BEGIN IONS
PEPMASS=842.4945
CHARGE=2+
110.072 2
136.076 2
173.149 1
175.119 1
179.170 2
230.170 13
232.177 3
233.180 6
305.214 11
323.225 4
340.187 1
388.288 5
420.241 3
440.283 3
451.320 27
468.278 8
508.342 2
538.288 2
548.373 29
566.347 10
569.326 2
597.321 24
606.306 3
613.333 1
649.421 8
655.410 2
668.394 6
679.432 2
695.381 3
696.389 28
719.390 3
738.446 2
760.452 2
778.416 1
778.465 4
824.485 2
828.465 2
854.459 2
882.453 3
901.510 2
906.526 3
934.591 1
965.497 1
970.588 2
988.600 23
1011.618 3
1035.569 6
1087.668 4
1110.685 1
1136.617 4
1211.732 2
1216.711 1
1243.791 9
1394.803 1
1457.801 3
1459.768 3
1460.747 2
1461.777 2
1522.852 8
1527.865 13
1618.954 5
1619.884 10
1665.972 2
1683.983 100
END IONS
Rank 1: [TMTpro]-YEVPLETPK[TMTpro] (confidence 99%)
Mods: a TMTpro tag on the N-terminus and a TMTpro tag on K9
Calculated mass: 1682.9740 Da
Explained intensity: 67%
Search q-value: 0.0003
Residues the ladder does not order: P4-L5
Labelled peaks: {"y1": 451.320, "y2": 548.373, "y3": 649.421, "y4": 778.465, "y6": 988.600, "y7": 1087.668, "y8": 1216.711, "b1": 468.278, "b2": 597.321, "b3": 696.389, "b5": 906.526, "b6": 1035.569, "b7": 1136.617, "y4-18": 760.452, "y6-18": 970.588, "a1": 440.283, "a2": 569.326, "a3": 668.394, "precursor": 1683.983, "int(PLE)": 340.187, "int(PLETP)": 538.288, "immonium Y": 136.076, "intact tag": 305.214}

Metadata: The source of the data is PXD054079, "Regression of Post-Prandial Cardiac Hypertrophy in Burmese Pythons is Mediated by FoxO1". The sample was prepared from Python bivittatus. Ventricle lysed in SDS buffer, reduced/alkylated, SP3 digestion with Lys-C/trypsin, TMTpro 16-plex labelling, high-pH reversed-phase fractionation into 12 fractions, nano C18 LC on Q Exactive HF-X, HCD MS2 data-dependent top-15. Sample conditions: material: heart ventricle tissue; mixed: pooled feeding timepoints (TMT multiplex). Proteins were subjected to digestion with trypsin. Data were collected on Q Exactive HF-X. Fragments with a clear isotope pattern were recalculated as singly charged ions.